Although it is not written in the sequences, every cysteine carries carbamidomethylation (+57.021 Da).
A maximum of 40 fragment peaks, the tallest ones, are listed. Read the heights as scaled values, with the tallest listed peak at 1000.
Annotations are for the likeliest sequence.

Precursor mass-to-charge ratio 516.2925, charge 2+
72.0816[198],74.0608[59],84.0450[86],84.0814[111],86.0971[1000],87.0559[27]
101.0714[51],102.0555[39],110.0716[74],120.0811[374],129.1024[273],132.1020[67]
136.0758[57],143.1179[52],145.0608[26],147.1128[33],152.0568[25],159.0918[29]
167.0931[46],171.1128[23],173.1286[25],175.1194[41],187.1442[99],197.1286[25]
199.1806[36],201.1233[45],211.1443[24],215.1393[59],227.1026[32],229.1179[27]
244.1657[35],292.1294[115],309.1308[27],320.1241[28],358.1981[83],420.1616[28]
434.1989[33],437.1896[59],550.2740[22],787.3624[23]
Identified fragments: none made
Putative peptide: none found
Neutral mass: 1030.570 Da

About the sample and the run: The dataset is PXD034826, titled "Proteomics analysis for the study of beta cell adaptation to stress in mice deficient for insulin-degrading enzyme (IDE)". Material from Mus musculus was analysed. The study asks how deficiency of insulin-degrading enzyme (IDE) affects protein homeostasis and the unfolded protein response in pancreatic beta cells. Islets from three IDE knockout and three wild-type non-obese diabetic (NOD) mice were compared by label-free proteomics, each sample injected three times. The sample: strain: NOD; material: pancreatic islets. The digestion used trypsin. Acquisition was done on timsTOF. Charge deconvolution was applied to those fragments whose charge was readable.